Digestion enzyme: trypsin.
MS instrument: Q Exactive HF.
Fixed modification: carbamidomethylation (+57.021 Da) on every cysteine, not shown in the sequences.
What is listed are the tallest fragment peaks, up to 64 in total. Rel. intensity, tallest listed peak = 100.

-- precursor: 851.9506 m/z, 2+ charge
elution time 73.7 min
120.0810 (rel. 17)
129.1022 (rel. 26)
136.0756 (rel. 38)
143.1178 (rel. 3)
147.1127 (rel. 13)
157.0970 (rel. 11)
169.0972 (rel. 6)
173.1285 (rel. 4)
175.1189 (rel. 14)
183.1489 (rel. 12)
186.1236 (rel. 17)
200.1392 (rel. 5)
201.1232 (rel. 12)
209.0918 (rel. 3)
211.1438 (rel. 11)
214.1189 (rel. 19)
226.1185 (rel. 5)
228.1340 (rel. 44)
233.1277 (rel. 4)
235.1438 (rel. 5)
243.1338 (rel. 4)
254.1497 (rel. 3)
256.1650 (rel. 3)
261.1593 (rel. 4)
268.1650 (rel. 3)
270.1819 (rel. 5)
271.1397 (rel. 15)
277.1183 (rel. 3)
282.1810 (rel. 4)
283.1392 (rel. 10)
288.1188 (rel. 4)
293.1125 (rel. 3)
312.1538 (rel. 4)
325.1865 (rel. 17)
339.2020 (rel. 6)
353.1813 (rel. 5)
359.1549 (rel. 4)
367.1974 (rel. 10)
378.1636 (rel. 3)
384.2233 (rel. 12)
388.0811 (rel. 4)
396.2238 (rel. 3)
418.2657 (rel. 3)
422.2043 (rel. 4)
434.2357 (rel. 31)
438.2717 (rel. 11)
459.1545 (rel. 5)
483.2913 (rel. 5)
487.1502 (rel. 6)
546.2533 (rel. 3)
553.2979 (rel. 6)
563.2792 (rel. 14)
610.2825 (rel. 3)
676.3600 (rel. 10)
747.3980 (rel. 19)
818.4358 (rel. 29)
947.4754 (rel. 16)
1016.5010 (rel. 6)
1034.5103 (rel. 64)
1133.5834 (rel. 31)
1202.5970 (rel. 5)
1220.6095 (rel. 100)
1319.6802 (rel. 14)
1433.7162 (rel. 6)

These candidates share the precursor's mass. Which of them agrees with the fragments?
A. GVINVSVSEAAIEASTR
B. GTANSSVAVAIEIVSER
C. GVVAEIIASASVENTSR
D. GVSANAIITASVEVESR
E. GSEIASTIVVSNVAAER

Option A.

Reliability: 0.99
Matched peaks: a2 = 129.1022, b2 = 157.0970, y1 = 175.1189, int NV-CO = 186.1236, int IN-CO = 200.1392, int NV = 214.1189, int IN = 228.1340, int IE = 243.1338, int AAI = 256.1650, b3 = 270.1819, int SEA = 288.1188, int SEAA = 359.1549, b4-NH3 = 367.1974, b4 = 384.2233, y4 = 434.2357, b5 = 483.2913, y5-NH3 = 546.2533, b6-NH3 = 553.2979, y5 = 563.2792, y6 = 676.3600, y7 = 747.3980, y8 = 818.4358, y9 = 947.4754, y10-H2O = 1016.5010, y10 = 1034.5103, y11 = 1133.5834, y12-H2O = 1202.5970, y12 = 1220.6095, y13 = 1319.6802, y14 = 1433.7162